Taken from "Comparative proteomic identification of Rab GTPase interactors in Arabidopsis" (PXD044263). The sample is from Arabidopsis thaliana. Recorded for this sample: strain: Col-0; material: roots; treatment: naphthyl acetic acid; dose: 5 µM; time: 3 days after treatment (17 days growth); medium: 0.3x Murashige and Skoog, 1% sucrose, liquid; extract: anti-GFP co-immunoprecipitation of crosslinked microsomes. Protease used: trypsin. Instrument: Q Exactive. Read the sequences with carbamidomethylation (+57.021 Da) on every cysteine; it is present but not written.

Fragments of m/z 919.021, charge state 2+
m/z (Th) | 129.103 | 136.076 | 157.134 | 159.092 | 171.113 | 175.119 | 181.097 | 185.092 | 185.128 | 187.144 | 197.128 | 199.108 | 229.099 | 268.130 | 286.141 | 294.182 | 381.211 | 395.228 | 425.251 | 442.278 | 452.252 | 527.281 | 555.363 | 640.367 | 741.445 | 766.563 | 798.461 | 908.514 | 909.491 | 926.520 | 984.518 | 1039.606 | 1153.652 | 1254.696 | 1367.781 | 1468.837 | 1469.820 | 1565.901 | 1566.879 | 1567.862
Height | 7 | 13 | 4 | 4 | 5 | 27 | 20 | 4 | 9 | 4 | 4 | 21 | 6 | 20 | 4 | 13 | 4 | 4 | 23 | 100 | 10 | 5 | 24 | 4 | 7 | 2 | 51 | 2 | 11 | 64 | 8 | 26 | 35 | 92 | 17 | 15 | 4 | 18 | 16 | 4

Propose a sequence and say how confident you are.
  IASPTITNIQGWLPGLR [high]

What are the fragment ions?
- y1+, 175.12
- y4+, 442.28
- y5+, 555.36
- y6+, 741.45
- y7+, 798.46
- y8+, 926.52
- y9+, 1039.61
- y10+, 1153.65
- y11+, 1254.70
- y12+, 1367.78
- y13+, 1468.84
- y14+, 1565.90
- b2+, 185.13
- y4-NH3+, 425.25
- y8-NH3+, 909.49
- b5-H2O+, 452.25
- a2+, 157.13
- int(GL), 171.11
- int(PT-H2O), 181.10
- int(SP), 185.09
- int(PT), 199.11
- int(SPT-H2O), 268.13
- int(SPT), 286.14
- int(PTITN), 527.28
- int(PTITNI), 640.37
- imm(W), 159.09

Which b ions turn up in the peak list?
b2.

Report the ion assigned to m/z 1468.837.
m/z 1468.837 is y13+: the last 13 residues (TITNIQGWLPGLR), charge 1+.

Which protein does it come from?
Nicalin (At3g44330, A0A654FDL4), residues 199 to 215; it is shared, with other genes numbering 3.